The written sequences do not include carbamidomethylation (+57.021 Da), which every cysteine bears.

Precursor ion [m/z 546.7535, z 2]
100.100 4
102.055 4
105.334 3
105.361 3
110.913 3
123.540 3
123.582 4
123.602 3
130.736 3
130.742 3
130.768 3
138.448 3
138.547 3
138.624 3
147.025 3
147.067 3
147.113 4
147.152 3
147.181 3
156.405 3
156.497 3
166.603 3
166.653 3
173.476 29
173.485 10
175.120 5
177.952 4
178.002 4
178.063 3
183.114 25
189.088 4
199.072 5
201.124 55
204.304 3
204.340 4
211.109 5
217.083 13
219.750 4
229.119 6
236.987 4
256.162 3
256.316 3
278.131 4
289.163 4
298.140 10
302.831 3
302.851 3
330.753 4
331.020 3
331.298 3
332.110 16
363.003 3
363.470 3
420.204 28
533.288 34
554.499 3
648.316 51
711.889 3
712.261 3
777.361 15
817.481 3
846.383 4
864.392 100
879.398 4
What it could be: {"EVSEDIMNR": "99%"}
Calculated monoisotopic mass: 1091.4917 Da
Explained intensity: 63%
Cleavages seen: 7 of 8
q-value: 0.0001
Protein: Phosphoribosylformylglycinamidine cyclo-ligase (purM, Q72C78)
Protein positions: 313-321
Observed mass: 1091.492 Da
Stretches of unproven order: E1-V2
Fragment matches: y(7) at 864.392, a(2) at 201.124, y(5) at 648.316, y(4) at 533.288, y(3) at 420.204, int SED at 332.110, y(6) at 777.361, int SE at 217.083, b(3)-H2O at 298.140, b(2) at 229.119, int SE-H2O at 199.072, y(1) at 175.120, b(2)-H2O at 211.109, int SE-CO at 189.088, y(2) at 289.163, y(7)-H2O at 846.383, a(1) at 102.055

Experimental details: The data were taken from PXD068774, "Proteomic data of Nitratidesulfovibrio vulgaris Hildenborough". The sample was obtained from Nitratidesulfovibrio vulgaris str. Hildenborough. Cell pellets freeze-thaw lysed, deoxycholate, DTT/IAA, in-solution trypsin digestion, BSA spike, C18 ziptip desalting; nanoLC C18 120-min gradient, Orbitrap Fusion positive mode, CID MS2 in ion trap, label-free. Experimental condition: strain: Hildenborough DSM 644; material: whole cell pellet; treatment: no sulfamethoxazole; dose: 0 µM; medium: hydrogen, acetate, sulfate; time: day 31, late stationary phase; extract: tryptic digest of crude extract. Proteins were proteolysed with trypsin. Peptides were fragmented with HCD and the spectra were recorded on Orbitrap Fusion.